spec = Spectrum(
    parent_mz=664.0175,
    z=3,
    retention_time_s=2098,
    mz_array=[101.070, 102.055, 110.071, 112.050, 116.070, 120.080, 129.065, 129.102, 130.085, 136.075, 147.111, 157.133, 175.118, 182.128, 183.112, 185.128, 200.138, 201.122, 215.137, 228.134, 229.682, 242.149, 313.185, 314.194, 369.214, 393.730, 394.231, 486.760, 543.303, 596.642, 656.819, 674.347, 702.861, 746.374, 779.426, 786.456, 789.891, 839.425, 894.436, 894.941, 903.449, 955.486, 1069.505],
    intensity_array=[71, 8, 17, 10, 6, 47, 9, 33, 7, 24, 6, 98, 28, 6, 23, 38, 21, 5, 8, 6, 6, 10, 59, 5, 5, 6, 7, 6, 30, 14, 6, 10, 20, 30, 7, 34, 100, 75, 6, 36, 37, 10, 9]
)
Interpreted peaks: 175.118 is y1 +R, 786.456 is y6, 393.730 is y6²⁺, 486.760 is y8²⁺ +AD, 543.303 is y9²⁺ +I, 674.347 is y11²⁺ +FD, 702.861 is y12²⁺ +G, 746.374 is y13²⁺ +S, 789.891 is y14²⁺ +S, 839.425 is y15²⁺ +V, 903.449 is y16²⁺ +Q, 185.128 is b2 +AL, 313.185 is b3 +Q, 314.194 is y2-NH3, 955.486 is y8-NH3, 894.941 is y16-NH3²⁺, 157.133 is a2, 200.138 is int(QV-CO), 228.134 is int(QV), 242.149 is int(LQ), 101.070 is immonium Q, 102.055 is immonium E, 120.080 is immonium F
Ranked matches: {"ALQVSSGFDIADNEIVRR": "99%"}
Molecular formula: C85H140N26O29
Monoisotopic mass: 1989.0280 Da
Error: +1.4 ppm
Matched intensity: 79%
Measured neutral mass: 1989.031 Da
Order not fixed by the main ion series: A1-L2, F8-D9, A11-D12, N13-R17

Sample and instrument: Species: Vibrio cholerae O1 biovar El Tor str. N16961. The digesting enzyme was trypsin. Recorded with HCD fragmentation (instrument: Q Exactive Plus).